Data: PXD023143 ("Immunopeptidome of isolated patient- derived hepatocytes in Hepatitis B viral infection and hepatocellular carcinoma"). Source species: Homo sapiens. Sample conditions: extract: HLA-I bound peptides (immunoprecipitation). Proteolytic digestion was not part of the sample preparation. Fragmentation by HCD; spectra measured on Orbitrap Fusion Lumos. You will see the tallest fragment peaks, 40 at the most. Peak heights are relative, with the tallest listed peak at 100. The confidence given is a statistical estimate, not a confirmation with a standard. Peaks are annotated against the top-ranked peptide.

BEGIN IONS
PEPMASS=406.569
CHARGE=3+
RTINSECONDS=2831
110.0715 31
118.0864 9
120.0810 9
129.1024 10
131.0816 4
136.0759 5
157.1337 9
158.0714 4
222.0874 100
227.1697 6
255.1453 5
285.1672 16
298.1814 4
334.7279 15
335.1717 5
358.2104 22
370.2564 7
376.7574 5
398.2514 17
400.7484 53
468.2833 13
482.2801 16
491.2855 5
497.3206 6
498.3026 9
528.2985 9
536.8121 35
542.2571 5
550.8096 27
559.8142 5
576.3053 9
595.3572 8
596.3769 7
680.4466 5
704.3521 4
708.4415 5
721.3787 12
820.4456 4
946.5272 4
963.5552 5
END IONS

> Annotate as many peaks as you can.
- 118.09: y(1)
- 255.15: y(2)
- 721.38: y(5)
- 820.45: y(6)
- 285.17: b(2)
- 398.25: b(3)
- 497.32: b(4)
- 400.75: b(6)++
- 963.56: b(7)
- 482.28: b(7)++
- 550.81: b(8)++
- 704.35: y(5)-NH3
- 946.53: b(7)-NH3
- 370.26: a(3)
- 110.07: imm(H)
- 120.08: imm(F)
- 136.08: imm(Y)

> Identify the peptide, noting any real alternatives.
RQLVFRYHV, very strong, 99%

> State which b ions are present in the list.
b2, b3, b4, b6, b7 and b8.